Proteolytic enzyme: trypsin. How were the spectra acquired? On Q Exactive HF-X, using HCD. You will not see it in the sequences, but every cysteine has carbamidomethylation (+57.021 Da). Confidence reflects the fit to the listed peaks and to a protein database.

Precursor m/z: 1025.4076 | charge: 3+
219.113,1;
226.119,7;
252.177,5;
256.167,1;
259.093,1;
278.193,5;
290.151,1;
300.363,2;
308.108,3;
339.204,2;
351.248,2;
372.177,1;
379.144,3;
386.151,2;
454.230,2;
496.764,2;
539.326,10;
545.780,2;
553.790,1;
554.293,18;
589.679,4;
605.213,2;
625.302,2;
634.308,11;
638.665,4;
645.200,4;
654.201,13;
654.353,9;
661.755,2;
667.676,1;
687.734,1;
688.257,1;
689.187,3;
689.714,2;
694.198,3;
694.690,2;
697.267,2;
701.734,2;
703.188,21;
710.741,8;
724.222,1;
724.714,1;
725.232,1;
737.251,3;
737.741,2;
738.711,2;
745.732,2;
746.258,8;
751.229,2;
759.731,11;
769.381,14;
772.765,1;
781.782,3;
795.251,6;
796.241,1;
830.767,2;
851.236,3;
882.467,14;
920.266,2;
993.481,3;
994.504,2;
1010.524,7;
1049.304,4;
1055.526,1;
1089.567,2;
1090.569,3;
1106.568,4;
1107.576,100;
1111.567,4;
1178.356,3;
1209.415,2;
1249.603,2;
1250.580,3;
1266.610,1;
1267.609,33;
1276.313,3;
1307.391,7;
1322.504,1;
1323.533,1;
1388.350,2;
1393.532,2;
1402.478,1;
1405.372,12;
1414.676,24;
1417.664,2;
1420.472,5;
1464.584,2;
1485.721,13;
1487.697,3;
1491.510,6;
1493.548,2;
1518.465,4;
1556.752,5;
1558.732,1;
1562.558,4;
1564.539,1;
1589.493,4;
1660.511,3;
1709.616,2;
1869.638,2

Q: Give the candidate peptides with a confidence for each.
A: AMDNHS(ph)DS(ph)EEELAAFCPQLDDSTVAR(+6) [almost certain, 99%]

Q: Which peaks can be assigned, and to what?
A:
- internal AF, 219.113
- internal PQ, 226.119
- y2, 252.177
- internal LAA, 256.167
- internal EE, 259.093
- internal AAF, 290.151
- internal FC, 308.108
- internal PQL, 339.204
- y3, 351.248
- internal EEL, 372.177
- internal AFC, 379.144
- internal CPQ, 386.151
- internal PQLD, 454.230
- y9-H2O 2+, 496.764
- y5, 539.326
- y10-NH3 2+, 545.780
- y10 2+, 554.293
- b10-H3PO4 2+, 589.679
- y11-H2O 2+, 625.302
- y11 2+, 634.308
- b10 2+, 638.665
- b11-H3PO4 2+, 654.201
- y6, 654.353
- b11 2+, 703.188
- b12-H3PO4 2+, 710.741
- b13-H3PO4 2+, 746.258
- b12 2+, 759.731
- y7, 769.381
- b14-H3PO4 2+, 781.782
- b13 2+, 795.251
- b14 2+, 830.767
- b7, 851.236
- y8, 882.467
- b8-H3PO4, 920.266
- y9, 1010.524
- b9-H3PO4, 1049.304
- y10-H2O, 1089.567
- y10, 1107.576
- b10-H3PO4, 1178.356
- y11-H2O, 1249.603
- y11-NH3, 1250.580
- y11, 1267.609
- b11-H3PO4, 1307.391
- b11-NH3, 1388.350
- b11, 1405.372
- y12, 1414.676
- b12-H3PO4, 1420.472
- y13, 1485.721
- b13-H3PO4, 1491.510
- b12, 1518.465
- y14, 1556.752
- b14-H3PO4, 1562.558
- b13, 1589.493
- b15-H3PO4, 1709.616
- b16-H3PO4, 1869.638

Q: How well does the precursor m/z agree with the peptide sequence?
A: The error is +6.3 ppm, given a calculated m/z of 1025.4011.

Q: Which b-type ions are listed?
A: b7, b10, b11, b12, b13 and b14.

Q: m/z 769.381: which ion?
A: Peak at m/z 769.381, assigned y7: the last 7 residues (DDSTVAR), charge 1+.

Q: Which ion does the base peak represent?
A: For m/z 1107.576, the assignment is y10: the last 10 residues (PQLDDSTVAR), charge 1+.